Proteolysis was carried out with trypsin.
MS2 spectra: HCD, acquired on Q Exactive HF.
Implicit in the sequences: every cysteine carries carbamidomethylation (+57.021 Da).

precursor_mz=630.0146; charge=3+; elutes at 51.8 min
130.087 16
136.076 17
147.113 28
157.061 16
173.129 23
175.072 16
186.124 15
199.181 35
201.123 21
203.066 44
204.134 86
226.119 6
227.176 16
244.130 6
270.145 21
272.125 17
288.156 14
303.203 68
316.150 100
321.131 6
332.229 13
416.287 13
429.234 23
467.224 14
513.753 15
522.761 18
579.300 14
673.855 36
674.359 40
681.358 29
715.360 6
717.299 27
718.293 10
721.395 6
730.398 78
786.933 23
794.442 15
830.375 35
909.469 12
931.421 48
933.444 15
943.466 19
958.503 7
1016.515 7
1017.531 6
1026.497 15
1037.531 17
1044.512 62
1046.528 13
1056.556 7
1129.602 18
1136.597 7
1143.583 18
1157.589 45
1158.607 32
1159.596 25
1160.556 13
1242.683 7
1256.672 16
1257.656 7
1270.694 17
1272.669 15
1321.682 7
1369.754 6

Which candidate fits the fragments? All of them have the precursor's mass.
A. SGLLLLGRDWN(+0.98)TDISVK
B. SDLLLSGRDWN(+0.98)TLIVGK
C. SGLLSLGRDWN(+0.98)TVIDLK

B: SDLLLSGRDWN(+0.98)TLIVGK.

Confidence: 0.90
Ion assignments: b3 = 316.150, y2 = 204.134, y13 2+ = 730.398, y3 = 303.203, b2 = 203.066, y12 2+ 13C = 674.359, y12 2+ = 673.855, y1 = 147.113, y14 2+ = 786.933, b4 = 429.234, b10 = 1143.583, a2 = 175.072, y1-NH3 = 130.087, y2-H2O = 186.124, a3 = 288.156, y4 = 416.287, y13-H2O 2+ = 721.395